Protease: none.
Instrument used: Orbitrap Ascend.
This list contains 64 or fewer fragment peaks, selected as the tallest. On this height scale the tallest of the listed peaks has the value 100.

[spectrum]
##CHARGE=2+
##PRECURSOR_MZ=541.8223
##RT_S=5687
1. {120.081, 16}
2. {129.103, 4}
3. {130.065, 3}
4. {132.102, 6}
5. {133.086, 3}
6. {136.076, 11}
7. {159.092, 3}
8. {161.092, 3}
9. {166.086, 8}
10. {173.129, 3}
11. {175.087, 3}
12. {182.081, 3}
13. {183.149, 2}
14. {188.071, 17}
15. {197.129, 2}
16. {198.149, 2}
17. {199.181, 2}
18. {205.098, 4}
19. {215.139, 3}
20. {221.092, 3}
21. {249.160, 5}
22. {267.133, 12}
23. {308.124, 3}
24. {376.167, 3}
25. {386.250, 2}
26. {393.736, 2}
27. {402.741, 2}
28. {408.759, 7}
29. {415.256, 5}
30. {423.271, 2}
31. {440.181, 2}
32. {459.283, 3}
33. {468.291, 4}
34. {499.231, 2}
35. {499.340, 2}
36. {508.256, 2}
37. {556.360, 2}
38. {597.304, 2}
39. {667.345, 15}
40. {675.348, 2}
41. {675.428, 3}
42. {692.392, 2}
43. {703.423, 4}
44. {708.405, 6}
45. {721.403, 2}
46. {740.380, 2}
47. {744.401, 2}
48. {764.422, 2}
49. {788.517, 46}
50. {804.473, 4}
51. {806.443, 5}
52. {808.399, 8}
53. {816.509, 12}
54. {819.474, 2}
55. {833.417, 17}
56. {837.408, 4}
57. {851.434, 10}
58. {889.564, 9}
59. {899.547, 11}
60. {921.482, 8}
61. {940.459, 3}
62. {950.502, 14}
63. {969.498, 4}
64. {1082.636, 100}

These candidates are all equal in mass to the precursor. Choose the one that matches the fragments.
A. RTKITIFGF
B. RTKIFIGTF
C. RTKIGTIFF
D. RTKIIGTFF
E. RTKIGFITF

Which one? E, RTKIGFITF. Totals of matched b and y ions: 4 for A, 7 for B, 5 for C, 4 for D and 9 for E.

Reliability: confident, 99%
Matched peaks: 120.081 is immonium F; 166.086 is y1; 267.133 is y2; 386.250 is b3; 408.759 is b7++; 459.283 is b8++; 499.340 is b4; 556.360 is b5; 675.428 is a6; 703.423 is b6; 788.517 is a7; 816.509 is b7; 899.547 is b8-H2O; 1082.636 is precursor
Likely interfering peptide: KYFEVPSVL/2 at m/z 541.30, with 132.102 is y1; 415.256 is y4; 667.345 is b5; 851.434 is b7; 950.502 is b8